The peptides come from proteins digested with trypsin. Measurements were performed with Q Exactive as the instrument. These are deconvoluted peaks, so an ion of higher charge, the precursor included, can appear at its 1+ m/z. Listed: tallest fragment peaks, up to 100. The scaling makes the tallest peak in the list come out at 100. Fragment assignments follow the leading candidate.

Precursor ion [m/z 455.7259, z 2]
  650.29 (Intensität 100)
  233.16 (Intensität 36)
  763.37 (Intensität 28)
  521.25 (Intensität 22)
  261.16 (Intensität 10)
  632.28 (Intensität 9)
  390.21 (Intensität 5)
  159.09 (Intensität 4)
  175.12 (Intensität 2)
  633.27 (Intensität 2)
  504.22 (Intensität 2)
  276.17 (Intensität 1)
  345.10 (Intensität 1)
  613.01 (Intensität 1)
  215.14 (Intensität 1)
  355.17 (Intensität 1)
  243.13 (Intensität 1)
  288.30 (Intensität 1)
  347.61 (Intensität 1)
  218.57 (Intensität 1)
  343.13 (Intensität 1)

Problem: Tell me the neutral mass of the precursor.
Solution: 909.437 Da, which is the difference m/z − 1.00728 multiplied by 2.

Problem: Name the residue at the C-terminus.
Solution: Arginine, i.e. R.

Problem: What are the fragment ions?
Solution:
mz,ion
175.12,y_1
276.17,y_2
650.29,y_5
763.37,y_6
261.16,b_2
390.21,b_3
521.25,b_4
504.22,y_4-NH3
632.28,y_5-H2O
633.27,y_5-NH3
233.16,a_2
215.14,int(LE-CO)
243.13,int(LE)

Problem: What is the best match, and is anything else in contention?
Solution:
1. FLEMNTR, 0.99

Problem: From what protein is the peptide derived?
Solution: Propionyl-CoA carboxylase alpha chain, mitochondrial (PCCA, P05165), residues 347 to 353.

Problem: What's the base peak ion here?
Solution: The m/z 650.29 peak is y_5, meaning the last 5 residues (EMNTR), charge 1+.